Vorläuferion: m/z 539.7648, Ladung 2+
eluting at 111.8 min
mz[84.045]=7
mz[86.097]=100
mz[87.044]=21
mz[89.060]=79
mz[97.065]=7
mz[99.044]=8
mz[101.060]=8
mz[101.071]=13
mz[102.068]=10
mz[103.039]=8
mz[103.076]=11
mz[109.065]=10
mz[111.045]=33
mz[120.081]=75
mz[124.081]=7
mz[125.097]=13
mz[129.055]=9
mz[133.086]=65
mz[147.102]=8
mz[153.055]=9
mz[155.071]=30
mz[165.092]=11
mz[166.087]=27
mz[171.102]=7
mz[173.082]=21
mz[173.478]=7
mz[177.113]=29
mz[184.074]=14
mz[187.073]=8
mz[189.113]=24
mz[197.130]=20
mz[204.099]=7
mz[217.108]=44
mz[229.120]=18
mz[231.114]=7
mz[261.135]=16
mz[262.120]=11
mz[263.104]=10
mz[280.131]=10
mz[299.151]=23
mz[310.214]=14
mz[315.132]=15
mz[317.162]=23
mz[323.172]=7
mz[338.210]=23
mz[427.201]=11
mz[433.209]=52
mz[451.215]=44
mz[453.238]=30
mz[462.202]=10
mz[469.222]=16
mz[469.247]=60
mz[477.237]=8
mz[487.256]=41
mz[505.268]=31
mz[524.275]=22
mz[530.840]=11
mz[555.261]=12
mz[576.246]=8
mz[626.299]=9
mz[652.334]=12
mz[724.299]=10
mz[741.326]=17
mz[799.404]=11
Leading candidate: [-17.0265]-QLIDAQFNF, probability 99%
Mods: cyclisation to pyroglutamate on the N-terminus
Backbone bonds with an ion: 6 of 8
Protein match: Poly(A) RNA polymerase GLD2 (TENT2, Q6PIY7)
Residues: 34-42
Species: Homo sapiens
Measured neutral mass: 1077.515 Da
Order not shown by the fragments: Q1-I3
Interpreted peaks: imm L/I at 86.097, imm F at 120.081, b4 at 453.238, y1 at 166.087, b3 at 338.210, b5 at 524.275, a2 at 197.130, y6 at 741.326, internal DAQ at 315.132, a3 at 310.214, imm Q at 101.071, b6 at 652.334, y4 at 555.261, y2-H2O at 262.120, b7 at 799.404, y3 at 427.201, y2 at 280.131, internal DAQF at 462.202, y2-NH3 at 263.104, y6-NH3 at 724.299, y5 at 626.299, a1 at 84.045

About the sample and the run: The biological material was derived from Homo sapiens. These peptides were analyzed without prior protease digestion. Data were collected with HCD fragmentation on Orbitrap Fusion.